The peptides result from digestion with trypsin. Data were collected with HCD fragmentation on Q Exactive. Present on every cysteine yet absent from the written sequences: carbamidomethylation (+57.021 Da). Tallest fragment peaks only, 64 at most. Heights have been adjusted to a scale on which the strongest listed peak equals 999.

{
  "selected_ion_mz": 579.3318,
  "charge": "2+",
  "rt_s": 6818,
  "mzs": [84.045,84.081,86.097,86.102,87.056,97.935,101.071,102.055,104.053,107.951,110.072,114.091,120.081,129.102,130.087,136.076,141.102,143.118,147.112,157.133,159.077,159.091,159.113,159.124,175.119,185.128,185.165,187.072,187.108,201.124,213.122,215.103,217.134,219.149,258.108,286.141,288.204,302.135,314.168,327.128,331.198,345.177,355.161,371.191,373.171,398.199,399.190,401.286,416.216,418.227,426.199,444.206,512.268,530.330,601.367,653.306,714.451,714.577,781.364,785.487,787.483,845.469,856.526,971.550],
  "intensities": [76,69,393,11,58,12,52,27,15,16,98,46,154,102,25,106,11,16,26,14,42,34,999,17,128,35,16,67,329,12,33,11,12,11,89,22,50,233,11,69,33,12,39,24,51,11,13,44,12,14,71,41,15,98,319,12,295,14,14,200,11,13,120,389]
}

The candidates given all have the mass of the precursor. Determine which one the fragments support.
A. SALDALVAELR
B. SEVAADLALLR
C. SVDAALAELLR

(C)
b and y ion matches: 3 for A, 3 for B and 13 for C.

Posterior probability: 99%
Interpreted peaks:
a2 159.113
imm. L/I 86.097
y9 971.550
b2 187.108
y5 601.367
y6 714.451
b3 302.135
y7 785.487
y1 175.119
y8 856.526
y4 530.330
internal DAA 258.108
imm. E-H2O 84.045
b5-H2O 426.199
internal DA 187.072
b4 373.171
y2 288.204
y3 401.286
internal DA-CO 159.077
b5 444.206
b4-H2O 355.161
internal AL 185.128
imm. E 102.055
internal DAAL 371.191
internal VDA 286.141
internal AL-CO 157.133
a4 345.177
a5 416.216
internal VD 215.103
Further peaks fit a co-eluting peptide: HWSLEQLSNLISPSK, 3+, precursor 580.31. Ions: y1 147.112, y3 331.198, y4 418.227, b5 653.306, b6 781.364, y8 845.469